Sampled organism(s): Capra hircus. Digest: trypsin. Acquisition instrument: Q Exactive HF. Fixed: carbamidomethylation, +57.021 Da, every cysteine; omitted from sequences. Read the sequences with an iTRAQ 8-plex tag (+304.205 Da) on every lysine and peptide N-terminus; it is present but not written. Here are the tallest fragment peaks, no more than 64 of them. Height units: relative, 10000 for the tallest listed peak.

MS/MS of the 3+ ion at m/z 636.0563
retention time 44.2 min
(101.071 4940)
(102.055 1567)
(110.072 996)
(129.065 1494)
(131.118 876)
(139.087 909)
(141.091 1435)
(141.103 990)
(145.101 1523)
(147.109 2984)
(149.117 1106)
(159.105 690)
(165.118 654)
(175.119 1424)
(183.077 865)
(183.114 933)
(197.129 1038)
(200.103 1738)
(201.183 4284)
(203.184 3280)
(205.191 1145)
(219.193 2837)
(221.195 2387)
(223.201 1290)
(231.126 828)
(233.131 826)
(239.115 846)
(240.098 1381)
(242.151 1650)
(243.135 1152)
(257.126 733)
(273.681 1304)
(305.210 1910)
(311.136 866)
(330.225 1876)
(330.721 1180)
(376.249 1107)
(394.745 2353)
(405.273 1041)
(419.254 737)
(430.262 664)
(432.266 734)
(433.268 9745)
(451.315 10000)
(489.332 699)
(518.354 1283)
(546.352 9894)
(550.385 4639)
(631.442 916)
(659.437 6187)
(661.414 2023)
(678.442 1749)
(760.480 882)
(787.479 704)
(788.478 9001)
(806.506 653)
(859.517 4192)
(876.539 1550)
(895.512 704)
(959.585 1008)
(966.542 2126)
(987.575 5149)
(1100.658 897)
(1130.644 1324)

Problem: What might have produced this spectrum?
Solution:
1) QLLEAQLQQVK | 0.99

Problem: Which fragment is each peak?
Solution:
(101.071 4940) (Q immonium)
(102.055 1567) (E immonium)
(110.072 996) (none)
(129.065 1494) (none)
(131.118 876) (none)
(139.087 909) (none)
(141.091 1435) (none)
(141.103 990) (none)
(145.101 1523) (none)
(147.109 2984) (none)
(149.117 1106) (none)
(159.105 690) (none)
(165.118 654) (none)
(175.119 1424) (none)
(183.077 865) (none)
(183.114 933) (none)
(197.129 1038) (none)
(200.103 1738) (int AQ)
(201.183 4284) (none)
(203.184 3280) (none)
(205.191 1145) (none)
(219.193 2837) (none)
(221.195 2387) (none)
(223.201 1290) (none)
(231.126 828) (none)
(233.131 826) (none)
(239.115 846) (none)
(240.098 1381) (none)
(242.151 1650) (int QL)
(243.135 1152) (int LE)
(257.126 733) (none)
(273.681 1304) (none)
(305.210 1910) (intact tag)
(311.136 866) (none)
(330.225 1876) (none)
(330.721 1180) (none)
(376.249 1107) (none)
(394.745 2353) (none)
(405.273 1041) (a1)
(419.254 737) (none)
(430.262 664) (none)
(432.266 734) (none)
(433.268 9745) (b1)
(451.315 10000) (y1)
(489.332 699) (none)
(518.354 1283) (a2)
(546.352 9894) (b2)
(550.385 4639) (y2)
(631.442 916) (a3)
(659.437 6187) (b3)
(661.414 2023) (y3-NH3)
(678.442 1749) (y3)
(760.480 882) (a4)
(787.479 704) (none)
(788.478 9001) (b4)
(806.506 653) (y4)
(859.517 4192) (b5)
(876.539 1550) (none)
(895.512 704) (none)
(959.585 1008) (a6)
(966.542 2126) (none)
(987.575 5149) (b6)
(1100.658 897) (b7)
(1130.644 1324) (none)